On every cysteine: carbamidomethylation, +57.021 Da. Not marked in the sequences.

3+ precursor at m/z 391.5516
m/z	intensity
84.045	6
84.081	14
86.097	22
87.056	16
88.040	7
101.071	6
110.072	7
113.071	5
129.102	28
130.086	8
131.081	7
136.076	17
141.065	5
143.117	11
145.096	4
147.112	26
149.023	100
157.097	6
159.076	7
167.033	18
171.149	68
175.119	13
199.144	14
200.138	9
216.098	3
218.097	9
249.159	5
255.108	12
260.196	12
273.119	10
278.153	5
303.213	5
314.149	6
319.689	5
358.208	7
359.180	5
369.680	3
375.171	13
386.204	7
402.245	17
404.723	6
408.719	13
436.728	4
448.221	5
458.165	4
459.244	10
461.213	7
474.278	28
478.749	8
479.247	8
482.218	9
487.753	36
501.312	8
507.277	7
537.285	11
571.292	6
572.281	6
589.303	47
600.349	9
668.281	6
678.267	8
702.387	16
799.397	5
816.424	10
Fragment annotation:
| m/z | ion |
|---|---|
| 84.081 | K-NH3 immonium |
| 86.097 | L/I immonium |
| 87.056 | N immonium |
| 88.040 | D immonium |
| 129.102 | y1-H2O |
| 130.086 | y1-NH3 |
| 131.081 | internal GT-CO |
| 141.065 | internal GT-H2O |
| 147.112 | y1 |
| 157.097 | internal VG |
| 159.076 | internal GT |
| 171.149 | a2 |
| 199.144 | b2 |
| 216.098 | internal TN |
| 255.108 | internal GTN-H2O |
| 273.119 | internal GTN |
| 303.213 | y2 |
| 386.204 | internal GTNI |
| 408.719 | y7^2 |
| 459.244 | y8^2 |
| 474.278 | y4 |
| 478.749 | y9-H2O^2 |
| 479.247 | y9-H2O^2 M+1 |
| 487.753 | y9^2 |
| 537.285 | y10^2 |
| 571.292 | y5-H2O |
| 572.281 | y5-NH3 |
| 589.303 | y5 |
| 702.387 | y6 |
| 799.397 | y7-NH3 |
| 816.424 | y7 |
Possible sequences:
1. VVGTNIDGNRK: confident
Modifications: none
Chemical formula: C48H85N17O17
Theoretical neutral mass: 1171.6309 Da
Matched intensity: 57%
Backbone bonds with an ion: 9 of 10
Protein's organism: Nasonia vitripennis

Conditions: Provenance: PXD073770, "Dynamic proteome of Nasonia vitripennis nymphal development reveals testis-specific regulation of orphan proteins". Sample: Nasonia vitripennis. The digesting enzyme was trypsin. Source instrument: Q Exactive HF.